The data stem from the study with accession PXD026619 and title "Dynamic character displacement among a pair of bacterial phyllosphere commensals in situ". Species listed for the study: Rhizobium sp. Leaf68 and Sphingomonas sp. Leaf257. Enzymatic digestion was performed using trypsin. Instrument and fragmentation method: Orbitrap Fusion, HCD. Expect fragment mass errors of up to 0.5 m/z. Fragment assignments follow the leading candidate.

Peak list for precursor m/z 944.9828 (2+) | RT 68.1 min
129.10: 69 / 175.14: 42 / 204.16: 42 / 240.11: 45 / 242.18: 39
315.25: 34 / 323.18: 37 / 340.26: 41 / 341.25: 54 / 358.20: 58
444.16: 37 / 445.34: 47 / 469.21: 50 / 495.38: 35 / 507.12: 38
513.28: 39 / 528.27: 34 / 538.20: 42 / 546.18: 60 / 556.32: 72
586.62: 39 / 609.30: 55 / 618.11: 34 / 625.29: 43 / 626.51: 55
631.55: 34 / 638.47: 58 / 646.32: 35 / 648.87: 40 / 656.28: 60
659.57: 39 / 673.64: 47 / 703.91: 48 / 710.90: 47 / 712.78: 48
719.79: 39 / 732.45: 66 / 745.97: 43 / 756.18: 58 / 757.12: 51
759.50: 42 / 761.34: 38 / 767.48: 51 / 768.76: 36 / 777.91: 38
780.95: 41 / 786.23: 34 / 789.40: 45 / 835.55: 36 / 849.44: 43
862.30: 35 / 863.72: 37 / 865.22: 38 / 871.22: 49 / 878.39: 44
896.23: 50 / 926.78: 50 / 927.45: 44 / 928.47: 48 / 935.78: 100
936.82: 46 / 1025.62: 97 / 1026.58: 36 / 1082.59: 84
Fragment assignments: 204.16 y(2) +GK | 445.34 y(4) +LQ | 732.45 y(6) +WT | 928.47 y(8) +PV | 1025.62 y(9) +P | 513.28 y(9)++ | 1082.59 y(10) +G | 358.20 b(3) +QTQ | 129.10 y(1)-H2O | 469.21 b(4)-NH3 | 789.40 b(7)-H2O | 935.78 prec-H2O++ | 1026.58 y(9) isotope
ID: QTQQSAYGPPVWTLQGK
Assignment confidence: firm
Runners-up: nothing close
Precursor mass error: +1.7 ppm; Share of listed intensity explained: 26%; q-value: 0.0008; Measured neutral mass: 1887.951 Da